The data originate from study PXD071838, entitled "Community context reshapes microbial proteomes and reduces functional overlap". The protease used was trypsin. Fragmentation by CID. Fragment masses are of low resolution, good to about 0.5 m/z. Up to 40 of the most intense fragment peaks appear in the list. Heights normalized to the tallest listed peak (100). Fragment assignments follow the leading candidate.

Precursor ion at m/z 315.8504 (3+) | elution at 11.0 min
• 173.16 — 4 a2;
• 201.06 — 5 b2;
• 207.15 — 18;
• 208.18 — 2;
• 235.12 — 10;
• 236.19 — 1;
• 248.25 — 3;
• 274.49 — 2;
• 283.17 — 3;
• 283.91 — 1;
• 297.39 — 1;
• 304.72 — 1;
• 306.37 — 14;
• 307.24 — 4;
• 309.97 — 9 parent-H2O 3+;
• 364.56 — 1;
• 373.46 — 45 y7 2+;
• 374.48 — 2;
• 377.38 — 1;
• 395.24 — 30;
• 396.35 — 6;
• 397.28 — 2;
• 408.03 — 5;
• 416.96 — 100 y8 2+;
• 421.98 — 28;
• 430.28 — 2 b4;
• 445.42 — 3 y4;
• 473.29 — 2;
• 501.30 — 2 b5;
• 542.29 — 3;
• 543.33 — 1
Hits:
1) LSDNAAVKK, 98%
Modifications: none; Chemical formula: C40H72N12O14; Error: +0.3 ppm; Cleavages seen: 4 of 8; From protein: Pyruvate:ferredoxin oxidoreductase (SAMN02745229_01393, A0A1M5XY24); Position in protein: 907-915; Protein's organism: Butyrivibrio fibrisolvens; Neutral mass: 944.529 Da; Order taken from the database: D3-N4, A6-K9